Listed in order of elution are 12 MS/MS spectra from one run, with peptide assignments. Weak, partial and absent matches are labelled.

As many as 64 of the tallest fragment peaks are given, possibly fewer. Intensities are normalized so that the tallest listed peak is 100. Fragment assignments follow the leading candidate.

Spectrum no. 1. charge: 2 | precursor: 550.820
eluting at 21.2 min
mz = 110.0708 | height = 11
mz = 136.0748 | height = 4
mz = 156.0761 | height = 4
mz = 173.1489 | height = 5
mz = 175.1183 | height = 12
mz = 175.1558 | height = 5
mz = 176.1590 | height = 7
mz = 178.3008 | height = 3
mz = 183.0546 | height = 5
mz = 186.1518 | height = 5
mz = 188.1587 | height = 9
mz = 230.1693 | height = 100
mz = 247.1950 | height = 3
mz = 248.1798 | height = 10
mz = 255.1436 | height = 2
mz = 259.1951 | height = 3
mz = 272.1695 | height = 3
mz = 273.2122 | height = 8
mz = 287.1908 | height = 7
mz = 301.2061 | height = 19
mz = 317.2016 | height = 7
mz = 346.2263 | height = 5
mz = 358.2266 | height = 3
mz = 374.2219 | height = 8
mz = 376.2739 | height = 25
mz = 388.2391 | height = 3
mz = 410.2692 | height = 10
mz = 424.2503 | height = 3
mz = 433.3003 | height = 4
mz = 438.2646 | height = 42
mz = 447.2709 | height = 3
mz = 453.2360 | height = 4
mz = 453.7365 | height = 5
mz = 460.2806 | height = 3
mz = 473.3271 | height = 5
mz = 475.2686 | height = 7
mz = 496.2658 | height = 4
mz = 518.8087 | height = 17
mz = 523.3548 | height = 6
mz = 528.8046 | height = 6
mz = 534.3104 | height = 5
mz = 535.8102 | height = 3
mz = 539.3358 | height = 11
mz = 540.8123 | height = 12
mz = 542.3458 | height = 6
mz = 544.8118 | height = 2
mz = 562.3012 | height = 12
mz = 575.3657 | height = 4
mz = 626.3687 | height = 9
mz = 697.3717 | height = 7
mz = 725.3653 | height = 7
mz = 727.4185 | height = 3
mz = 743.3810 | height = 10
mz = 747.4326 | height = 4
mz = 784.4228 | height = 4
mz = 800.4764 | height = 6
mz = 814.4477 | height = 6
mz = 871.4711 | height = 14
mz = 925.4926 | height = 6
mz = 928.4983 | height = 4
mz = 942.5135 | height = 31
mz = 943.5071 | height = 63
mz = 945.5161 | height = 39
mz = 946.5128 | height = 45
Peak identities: -
First choice: unknown
Observed mass: 1099.625 Da

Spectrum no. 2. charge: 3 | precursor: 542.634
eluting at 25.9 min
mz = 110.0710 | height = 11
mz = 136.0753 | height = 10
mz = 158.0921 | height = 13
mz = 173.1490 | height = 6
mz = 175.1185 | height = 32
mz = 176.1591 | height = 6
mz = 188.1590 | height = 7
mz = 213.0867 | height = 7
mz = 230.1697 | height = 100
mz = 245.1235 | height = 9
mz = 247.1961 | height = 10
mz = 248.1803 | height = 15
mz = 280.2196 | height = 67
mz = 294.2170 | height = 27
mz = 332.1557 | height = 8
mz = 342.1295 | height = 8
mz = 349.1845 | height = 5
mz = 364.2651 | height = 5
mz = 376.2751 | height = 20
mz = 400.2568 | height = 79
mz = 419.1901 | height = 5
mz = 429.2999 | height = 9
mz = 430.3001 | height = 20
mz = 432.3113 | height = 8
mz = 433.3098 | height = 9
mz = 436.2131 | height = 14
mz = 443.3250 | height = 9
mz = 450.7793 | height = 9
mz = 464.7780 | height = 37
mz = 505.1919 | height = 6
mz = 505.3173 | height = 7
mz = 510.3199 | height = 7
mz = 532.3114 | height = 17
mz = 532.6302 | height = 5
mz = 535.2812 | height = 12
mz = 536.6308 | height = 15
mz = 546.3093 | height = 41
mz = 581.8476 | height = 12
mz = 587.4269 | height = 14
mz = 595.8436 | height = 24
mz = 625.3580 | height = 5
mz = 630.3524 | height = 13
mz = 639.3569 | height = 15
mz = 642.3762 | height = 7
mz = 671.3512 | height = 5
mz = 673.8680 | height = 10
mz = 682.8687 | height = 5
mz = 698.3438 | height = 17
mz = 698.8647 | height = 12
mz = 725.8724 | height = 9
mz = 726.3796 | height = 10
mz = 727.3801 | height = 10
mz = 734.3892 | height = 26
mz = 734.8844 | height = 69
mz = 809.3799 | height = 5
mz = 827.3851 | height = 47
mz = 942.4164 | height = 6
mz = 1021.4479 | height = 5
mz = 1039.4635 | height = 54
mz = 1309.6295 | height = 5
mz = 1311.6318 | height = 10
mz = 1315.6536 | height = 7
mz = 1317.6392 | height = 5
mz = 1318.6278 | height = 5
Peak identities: -
First choice: unidentified
Observed mass: 1624.880 Da

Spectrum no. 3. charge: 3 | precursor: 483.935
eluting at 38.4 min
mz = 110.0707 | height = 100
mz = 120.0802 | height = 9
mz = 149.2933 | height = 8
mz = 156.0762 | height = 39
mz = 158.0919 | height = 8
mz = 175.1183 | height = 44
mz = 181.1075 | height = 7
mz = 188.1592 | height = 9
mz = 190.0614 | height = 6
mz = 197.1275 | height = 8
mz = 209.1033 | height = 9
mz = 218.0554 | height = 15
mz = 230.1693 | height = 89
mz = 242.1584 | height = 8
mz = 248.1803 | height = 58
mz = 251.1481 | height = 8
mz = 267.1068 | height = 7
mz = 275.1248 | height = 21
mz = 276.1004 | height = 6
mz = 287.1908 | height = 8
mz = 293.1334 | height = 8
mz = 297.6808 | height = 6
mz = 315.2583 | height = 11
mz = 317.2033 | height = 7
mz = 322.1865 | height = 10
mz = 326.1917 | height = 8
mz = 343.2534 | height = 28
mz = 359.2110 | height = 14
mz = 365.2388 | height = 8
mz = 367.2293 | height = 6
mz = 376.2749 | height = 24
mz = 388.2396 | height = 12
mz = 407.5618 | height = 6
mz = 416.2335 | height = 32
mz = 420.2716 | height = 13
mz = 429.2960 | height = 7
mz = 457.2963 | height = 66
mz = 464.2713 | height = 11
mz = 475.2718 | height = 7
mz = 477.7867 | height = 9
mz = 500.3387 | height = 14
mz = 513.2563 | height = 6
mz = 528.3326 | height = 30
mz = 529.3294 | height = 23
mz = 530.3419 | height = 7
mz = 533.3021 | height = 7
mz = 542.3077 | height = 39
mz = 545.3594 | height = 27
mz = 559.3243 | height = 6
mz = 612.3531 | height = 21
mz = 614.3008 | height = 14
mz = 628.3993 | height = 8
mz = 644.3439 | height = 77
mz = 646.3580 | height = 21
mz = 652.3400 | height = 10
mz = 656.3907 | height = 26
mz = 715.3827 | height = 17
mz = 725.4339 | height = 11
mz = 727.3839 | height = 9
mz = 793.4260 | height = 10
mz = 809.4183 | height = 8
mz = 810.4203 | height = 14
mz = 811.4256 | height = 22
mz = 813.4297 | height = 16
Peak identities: -
First choice: not identified
Observed mass: 1448.783 Da

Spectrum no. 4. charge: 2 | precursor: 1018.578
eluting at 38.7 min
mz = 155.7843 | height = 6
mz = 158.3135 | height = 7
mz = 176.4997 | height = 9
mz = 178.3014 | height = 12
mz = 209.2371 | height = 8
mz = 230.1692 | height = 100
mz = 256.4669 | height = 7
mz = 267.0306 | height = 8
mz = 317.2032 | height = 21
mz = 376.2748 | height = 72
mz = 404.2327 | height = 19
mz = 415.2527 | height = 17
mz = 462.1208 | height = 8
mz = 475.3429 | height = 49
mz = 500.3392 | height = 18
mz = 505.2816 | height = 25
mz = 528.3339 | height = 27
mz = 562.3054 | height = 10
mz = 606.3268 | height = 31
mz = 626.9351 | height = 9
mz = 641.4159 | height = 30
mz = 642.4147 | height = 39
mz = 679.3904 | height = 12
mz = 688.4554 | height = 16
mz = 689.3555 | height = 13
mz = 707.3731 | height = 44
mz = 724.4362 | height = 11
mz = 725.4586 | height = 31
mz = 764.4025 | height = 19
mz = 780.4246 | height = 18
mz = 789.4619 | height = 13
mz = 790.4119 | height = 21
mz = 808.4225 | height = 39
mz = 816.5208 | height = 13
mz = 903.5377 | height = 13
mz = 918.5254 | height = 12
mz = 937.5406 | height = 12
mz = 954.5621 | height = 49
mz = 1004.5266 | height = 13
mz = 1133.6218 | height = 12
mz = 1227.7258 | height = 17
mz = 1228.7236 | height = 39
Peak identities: -
First choice: none found
Observed mass: 2035.141 Da
Part of the spectrum fits: (tmt)-SSTTTTPVQSGANVVK(tmt), 2+, precursor 1018.08. Ions: 376.27 y1, 404.23 b2, 475.34 y2, 505.28 b3, 606.33 b4, 688.46 y4, 707.37 b5, 808.42 b6, 1227.73 y10

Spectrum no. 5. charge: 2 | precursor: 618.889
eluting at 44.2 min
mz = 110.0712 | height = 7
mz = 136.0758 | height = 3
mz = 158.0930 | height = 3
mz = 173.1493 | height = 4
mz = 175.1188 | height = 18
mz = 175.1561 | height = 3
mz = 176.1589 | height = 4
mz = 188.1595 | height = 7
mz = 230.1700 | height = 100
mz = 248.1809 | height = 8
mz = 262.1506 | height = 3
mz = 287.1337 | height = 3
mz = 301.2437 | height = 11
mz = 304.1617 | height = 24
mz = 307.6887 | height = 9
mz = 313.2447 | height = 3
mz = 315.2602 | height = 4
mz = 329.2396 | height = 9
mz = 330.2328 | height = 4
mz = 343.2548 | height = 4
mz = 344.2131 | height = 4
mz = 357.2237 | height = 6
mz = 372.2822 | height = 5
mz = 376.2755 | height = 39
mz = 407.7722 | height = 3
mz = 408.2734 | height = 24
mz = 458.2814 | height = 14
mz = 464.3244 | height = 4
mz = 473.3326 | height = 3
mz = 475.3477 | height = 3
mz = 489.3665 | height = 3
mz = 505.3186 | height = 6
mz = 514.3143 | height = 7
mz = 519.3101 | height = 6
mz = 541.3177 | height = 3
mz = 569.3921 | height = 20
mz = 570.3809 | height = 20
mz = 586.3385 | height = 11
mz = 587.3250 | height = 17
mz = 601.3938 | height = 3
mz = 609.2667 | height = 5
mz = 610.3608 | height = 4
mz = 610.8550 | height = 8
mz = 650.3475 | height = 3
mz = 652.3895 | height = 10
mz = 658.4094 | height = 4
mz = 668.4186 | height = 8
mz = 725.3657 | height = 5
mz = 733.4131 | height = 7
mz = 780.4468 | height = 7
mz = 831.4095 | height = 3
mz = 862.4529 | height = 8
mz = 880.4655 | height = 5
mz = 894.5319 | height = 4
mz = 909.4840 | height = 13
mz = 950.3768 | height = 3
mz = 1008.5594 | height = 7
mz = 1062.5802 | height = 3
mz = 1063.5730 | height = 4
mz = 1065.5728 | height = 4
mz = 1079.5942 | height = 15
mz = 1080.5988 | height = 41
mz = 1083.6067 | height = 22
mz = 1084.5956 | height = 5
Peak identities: -
First choice: unknown
Observed mass: 1235.763 Da

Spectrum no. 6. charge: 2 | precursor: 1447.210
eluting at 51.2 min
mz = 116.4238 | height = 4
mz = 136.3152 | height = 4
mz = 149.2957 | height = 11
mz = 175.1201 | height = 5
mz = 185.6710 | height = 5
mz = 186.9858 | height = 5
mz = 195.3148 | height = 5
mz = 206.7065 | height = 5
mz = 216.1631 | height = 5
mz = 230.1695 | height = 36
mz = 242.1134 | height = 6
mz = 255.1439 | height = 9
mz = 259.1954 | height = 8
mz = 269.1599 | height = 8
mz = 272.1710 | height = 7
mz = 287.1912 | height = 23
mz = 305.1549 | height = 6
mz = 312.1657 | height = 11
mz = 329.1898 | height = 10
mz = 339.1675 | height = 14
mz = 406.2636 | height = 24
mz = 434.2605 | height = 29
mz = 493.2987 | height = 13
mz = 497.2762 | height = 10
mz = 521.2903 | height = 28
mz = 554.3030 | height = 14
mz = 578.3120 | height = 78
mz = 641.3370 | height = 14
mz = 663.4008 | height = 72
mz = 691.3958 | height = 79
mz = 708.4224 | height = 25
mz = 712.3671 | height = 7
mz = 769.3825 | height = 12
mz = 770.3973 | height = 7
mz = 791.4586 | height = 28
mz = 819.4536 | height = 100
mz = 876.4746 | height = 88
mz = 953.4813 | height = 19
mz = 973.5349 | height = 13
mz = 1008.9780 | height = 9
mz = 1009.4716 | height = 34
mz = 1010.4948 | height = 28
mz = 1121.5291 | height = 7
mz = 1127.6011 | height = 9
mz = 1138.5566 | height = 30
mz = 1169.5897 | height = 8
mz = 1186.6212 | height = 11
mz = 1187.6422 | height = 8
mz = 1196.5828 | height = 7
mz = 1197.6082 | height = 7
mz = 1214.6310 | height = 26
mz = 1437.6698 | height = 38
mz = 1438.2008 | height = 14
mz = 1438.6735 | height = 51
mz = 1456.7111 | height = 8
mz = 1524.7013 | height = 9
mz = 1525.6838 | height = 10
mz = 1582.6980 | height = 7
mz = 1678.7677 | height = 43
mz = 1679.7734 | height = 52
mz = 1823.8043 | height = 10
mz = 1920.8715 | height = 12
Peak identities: -
First choice: unassigned
Observed mass: 2892.405 Da

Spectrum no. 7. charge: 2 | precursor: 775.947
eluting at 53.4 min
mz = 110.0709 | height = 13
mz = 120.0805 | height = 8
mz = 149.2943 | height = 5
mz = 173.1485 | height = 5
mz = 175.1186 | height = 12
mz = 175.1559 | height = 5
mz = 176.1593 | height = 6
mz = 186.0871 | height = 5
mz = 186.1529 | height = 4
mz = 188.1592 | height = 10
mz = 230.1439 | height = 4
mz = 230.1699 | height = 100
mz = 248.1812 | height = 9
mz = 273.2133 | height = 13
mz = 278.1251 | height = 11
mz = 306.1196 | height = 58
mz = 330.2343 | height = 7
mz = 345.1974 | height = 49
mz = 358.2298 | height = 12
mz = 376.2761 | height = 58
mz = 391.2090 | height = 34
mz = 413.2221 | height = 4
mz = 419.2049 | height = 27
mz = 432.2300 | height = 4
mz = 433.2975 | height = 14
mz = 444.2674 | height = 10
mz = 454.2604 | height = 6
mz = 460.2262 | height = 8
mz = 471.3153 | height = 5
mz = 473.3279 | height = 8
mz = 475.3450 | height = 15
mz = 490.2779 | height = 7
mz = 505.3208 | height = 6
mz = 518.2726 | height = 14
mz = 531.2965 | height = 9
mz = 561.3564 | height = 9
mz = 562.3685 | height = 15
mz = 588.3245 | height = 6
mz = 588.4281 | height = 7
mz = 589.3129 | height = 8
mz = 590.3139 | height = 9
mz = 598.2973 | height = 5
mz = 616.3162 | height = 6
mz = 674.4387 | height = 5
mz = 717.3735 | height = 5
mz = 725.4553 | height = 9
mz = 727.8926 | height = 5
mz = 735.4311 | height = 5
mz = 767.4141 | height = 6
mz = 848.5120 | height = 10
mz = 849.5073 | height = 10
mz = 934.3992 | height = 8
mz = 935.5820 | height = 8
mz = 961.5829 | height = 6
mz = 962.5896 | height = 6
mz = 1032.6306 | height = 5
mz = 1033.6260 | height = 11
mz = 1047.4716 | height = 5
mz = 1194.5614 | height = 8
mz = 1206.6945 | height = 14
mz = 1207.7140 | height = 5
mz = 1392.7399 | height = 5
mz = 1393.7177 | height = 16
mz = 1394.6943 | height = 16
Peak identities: 230.17 intact tag, 345.20 b1, 376.28 y1, 475.35 y2, 616.32 b4, 935.58 y6, 1206.69 y9
First choice: (tmt)-DPSSPLYSVK(tmt)
Chance of being right: 75%
Other contenders: anything else 25%
Observed mass: 1549.879 Da

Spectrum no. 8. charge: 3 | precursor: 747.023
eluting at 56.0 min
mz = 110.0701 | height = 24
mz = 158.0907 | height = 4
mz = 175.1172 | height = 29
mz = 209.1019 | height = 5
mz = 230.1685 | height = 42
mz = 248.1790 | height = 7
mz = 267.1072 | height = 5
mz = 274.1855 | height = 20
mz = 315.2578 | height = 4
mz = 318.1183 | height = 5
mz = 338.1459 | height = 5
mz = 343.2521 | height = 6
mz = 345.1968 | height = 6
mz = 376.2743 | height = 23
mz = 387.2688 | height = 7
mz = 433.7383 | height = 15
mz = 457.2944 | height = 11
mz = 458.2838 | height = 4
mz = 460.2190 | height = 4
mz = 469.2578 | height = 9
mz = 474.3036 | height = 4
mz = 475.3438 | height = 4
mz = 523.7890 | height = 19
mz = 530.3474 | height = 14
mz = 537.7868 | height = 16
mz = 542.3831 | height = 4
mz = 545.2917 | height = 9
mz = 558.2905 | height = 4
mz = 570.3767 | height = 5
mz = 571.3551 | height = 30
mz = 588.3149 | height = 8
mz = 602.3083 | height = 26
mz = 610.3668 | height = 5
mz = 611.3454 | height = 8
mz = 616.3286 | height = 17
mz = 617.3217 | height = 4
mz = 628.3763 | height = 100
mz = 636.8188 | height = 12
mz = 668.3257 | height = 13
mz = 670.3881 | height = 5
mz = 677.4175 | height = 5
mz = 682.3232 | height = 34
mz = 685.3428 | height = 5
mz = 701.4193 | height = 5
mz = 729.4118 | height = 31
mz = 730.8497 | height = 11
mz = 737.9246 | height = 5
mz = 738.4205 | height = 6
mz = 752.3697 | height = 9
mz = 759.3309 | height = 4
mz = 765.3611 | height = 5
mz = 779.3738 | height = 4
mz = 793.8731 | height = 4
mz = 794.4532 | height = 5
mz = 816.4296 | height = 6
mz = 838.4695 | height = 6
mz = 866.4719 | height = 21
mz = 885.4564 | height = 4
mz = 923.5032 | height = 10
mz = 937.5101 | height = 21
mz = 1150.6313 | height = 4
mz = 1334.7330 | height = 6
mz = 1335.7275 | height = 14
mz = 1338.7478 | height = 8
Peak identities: -
First choice: no reliable match
Observed mass: 2238.047 Da

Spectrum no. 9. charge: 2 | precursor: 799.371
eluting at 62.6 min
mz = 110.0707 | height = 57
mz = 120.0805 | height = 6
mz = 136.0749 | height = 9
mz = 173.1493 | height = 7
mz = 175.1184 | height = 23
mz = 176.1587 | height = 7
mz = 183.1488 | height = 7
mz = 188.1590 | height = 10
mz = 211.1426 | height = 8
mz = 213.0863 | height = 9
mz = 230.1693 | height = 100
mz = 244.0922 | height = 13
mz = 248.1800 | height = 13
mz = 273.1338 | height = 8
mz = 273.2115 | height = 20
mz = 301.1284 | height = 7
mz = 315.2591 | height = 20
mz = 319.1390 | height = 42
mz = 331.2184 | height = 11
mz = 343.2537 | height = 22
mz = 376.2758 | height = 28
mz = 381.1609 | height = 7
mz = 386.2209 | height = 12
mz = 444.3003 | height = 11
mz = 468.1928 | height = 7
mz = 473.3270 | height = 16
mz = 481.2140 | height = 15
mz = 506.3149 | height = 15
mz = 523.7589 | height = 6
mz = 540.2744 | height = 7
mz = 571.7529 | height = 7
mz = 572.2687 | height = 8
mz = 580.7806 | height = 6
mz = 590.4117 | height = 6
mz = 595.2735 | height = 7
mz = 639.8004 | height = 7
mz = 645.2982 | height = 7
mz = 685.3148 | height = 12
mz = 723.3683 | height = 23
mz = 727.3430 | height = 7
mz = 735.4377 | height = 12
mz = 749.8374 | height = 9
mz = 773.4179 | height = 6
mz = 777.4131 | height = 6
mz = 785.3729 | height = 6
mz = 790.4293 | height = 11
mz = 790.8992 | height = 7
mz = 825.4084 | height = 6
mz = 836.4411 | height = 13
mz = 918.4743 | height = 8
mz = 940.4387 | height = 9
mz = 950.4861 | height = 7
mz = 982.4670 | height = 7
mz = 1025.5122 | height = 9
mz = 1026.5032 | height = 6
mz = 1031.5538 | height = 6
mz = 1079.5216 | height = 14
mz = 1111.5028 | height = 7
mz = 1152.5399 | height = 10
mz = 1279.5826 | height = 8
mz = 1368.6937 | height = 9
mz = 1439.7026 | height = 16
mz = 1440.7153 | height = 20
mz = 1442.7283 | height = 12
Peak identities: -
First choice: unidentified
Observed mass: 1596.727 Da

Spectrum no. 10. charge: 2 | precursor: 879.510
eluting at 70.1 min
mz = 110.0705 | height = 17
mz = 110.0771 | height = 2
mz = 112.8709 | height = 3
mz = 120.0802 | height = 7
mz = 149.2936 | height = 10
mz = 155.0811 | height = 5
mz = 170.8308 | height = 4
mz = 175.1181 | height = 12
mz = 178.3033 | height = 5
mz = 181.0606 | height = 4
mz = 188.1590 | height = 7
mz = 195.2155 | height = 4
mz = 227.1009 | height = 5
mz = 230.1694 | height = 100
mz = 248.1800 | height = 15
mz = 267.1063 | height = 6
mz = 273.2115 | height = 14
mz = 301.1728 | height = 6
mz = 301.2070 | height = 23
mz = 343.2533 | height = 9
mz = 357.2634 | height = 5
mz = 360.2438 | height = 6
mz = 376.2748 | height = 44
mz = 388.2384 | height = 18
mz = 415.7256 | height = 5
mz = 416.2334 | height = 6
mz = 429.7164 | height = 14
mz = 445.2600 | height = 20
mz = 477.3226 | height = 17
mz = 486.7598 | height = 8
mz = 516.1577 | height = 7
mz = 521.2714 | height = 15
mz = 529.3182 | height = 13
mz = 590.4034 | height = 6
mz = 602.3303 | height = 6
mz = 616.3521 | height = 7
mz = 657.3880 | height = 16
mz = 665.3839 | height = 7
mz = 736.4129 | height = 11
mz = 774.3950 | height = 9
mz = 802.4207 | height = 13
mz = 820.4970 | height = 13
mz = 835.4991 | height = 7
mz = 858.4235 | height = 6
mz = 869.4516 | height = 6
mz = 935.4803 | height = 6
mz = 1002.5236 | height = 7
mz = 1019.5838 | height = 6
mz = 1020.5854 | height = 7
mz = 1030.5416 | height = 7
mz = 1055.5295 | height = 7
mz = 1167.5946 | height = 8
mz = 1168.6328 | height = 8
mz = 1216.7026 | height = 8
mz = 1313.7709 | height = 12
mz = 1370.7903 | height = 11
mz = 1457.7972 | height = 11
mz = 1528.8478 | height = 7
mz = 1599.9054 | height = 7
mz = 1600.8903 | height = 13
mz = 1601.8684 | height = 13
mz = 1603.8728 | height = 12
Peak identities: -
First choice: none found
Observed mass: 1757.005 Da

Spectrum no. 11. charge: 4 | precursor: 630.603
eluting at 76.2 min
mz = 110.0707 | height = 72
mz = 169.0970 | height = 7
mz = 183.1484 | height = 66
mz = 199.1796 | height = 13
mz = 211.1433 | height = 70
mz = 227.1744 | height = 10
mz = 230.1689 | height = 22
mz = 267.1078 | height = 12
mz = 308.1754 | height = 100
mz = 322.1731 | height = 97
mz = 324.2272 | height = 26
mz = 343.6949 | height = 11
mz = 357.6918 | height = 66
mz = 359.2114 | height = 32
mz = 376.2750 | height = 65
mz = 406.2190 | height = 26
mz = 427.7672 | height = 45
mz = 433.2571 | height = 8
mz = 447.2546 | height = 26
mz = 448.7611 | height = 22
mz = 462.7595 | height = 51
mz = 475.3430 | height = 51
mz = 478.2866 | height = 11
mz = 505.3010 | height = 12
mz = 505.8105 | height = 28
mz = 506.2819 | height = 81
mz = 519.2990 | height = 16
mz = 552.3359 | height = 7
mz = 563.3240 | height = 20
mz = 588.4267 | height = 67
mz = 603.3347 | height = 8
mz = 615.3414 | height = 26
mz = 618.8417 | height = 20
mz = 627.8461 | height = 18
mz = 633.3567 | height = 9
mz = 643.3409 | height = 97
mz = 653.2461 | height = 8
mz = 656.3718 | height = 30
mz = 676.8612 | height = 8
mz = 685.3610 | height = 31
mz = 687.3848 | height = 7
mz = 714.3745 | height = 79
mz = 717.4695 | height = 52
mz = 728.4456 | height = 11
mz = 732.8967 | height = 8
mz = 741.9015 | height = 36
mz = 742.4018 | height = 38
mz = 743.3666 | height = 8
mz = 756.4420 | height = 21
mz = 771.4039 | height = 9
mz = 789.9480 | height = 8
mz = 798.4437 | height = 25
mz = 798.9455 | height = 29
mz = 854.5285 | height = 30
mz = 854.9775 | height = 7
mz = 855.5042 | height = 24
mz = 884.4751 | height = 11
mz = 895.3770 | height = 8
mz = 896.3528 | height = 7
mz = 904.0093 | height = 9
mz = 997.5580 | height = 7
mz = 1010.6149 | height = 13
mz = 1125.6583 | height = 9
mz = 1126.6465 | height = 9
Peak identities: -
First choice: no confident match
Observed mass: 2518.383 Da

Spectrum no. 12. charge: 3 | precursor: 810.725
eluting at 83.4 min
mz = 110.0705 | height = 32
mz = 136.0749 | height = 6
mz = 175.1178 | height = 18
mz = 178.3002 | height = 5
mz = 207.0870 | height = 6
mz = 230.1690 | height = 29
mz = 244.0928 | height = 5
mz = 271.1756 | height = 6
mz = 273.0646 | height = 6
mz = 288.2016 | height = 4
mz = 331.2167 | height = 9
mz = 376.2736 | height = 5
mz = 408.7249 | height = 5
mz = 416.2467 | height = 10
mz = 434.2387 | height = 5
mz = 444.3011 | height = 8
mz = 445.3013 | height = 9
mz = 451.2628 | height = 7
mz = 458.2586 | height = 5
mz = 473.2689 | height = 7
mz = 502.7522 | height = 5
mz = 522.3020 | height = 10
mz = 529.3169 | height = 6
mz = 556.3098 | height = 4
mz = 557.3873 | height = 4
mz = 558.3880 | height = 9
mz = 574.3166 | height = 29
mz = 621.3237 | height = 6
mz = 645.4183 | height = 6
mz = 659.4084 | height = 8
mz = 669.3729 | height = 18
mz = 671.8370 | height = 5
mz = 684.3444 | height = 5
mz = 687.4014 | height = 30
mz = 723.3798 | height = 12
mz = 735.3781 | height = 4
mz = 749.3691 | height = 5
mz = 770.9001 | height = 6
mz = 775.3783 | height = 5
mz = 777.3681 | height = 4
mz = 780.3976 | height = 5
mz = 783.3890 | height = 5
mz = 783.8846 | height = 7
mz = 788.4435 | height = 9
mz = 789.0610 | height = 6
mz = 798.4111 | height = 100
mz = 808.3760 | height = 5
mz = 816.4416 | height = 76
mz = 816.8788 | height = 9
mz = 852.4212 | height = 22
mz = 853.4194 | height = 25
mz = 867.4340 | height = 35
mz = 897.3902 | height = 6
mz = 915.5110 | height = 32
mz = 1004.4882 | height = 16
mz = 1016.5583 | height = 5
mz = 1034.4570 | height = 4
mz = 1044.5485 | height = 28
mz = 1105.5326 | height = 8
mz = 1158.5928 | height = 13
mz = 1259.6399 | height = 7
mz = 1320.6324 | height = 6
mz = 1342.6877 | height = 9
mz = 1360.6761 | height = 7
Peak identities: -
First choice: unknown
Observed mass: 2429.153 Da

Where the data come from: Organisms in this study: Homo sapiens and Mus musculus. Sample conditions: method: TMT isobaric labelling, high pH reversed-phase fractionation, nanoLC-MS/MS DDA; fraction: fraction 11. Proteins were proteolysed with trypsin. Precursor fragmentation: HCD.